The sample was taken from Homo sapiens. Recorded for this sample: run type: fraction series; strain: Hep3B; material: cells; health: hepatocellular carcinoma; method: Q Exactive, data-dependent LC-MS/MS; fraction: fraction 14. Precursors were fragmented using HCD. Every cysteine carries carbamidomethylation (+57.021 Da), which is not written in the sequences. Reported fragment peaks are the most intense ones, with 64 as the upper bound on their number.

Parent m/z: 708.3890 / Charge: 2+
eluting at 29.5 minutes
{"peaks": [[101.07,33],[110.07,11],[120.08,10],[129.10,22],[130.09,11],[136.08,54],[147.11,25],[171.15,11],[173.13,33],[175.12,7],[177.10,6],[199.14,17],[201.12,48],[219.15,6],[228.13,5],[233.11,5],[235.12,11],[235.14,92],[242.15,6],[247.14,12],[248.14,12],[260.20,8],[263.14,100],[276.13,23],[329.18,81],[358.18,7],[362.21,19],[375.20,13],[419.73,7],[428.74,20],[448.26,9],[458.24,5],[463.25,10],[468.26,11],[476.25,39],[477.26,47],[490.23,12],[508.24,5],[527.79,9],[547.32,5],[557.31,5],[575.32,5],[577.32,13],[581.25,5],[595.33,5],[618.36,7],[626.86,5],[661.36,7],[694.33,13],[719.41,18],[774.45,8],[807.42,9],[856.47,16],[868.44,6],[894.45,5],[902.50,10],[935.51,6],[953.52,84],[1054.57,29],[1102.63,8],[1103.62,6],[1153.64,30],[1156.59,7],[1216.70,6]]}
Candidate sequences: {"YVVTPHTMNLLK": "99%"}
Theoretical neutral mass: 1414.7643 Da
Mass error: -0.6 ppm
Intensity explained: 68%
Protein: Glutamine--tRNA ligase (QARS1, P47897)
Residues: 243-254
Residues the ladder does not order: M8-L10
Assignments:
147.11  y1 +K
260.20  y2 +L
618.36  y5 +MNL
719.41  y6 +T
856.47  y7 +H
428.74  y7++
953.52  y8 +P
477.26  y8++
1054.57  y9 +T
527.79  y9++
1153.64  y10 +V
577.32  y10++
626.86  y11++ +V
263.14  b2 +YV
362.21  b3 +V
463.25  b4 +T
1156.59  b10
129.10  y1-H2O
130.09  y1-NH3
419.73  y7-H2O++
935.51  y8-H2O
468.26  y8-H2O++
235.14  a2
171.15  internal VV-CO
173.13  internal VT-CO
199.14  internal VV
201.12  internal VT
228.13  internal NL
235.12  internal PH
581.25  internal PHTMN
694.33  internal PHTMNL
110.07  immonium H
136.08  immonium Y